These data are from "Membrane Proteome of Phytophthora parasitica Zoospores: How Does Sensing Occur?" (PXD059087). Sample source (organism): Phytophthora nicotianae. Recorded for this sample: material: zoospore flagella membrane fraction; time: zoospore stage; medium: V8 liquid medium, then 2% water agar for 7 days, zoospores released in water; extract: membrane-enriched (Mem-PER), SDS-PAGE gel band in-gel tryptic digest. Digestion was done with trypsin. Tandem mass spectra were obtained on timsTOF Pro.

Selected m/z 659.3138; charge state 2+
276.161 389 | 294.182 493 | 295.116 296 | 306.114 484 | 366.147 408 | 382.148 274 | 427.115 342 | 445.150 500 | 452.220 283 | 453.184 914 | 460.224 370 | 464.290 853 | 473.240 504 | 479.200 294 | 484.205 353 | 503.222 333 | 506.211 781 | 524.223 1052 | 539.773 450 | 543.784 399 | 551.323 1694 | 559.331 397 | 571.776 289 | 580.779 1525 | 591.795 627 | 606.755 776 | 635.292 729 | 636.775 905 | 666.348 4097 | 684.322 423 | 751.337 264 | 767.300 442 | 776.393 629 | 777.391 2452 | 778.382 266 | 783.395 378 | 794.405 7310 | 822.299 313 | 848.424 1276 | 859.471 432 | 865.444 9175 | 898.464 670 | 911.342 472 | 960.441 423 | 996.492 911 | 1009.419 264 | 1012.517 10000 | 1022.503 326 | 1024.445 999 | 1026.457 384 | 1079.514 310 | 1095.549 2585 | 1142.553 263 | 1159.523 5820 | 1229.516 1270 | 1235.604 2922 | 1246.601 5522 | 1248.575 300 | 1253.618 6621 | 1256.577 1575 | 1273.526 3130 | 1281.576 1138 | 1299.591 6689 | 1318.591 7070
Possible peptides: {"ASM(ox)FAQDSGIFK": "almost certain"}
PTMs: oxidation on M3; Elemental formula: C58H88N14O19S; Precursor error: +4.5 ppm; Bond coverage: 9 of 11; Residues whose order the peaks leave open: S2-M3, F11-K12
Fragment annotation: 294.182 -> y2, 464.290 -> y4, 551.323 -> y5, 666.348 -> y6, 794.405 -> y7, 865.444 -> y8, 1012.517 -> y9, 1246.601 -> y11, 306.114 -> b3, 453.184 -> b4, 524.223 -> b5, 767.300 -> b7, 911.342 -> b9, 1024.445 -> b10, 776.393 -> y7-H2O, 777.391 -> y7-NH3, 848.424 -> y8-NH3, 1095.549 -> y10-CH4SO, 460.224 -> b5-CH4SO, 506.211 -> b5-H2O, 960.441 -> b10-CH4SO, 366.147 -> int. M(ox)FA, 382.148 -> int. SM(ox)F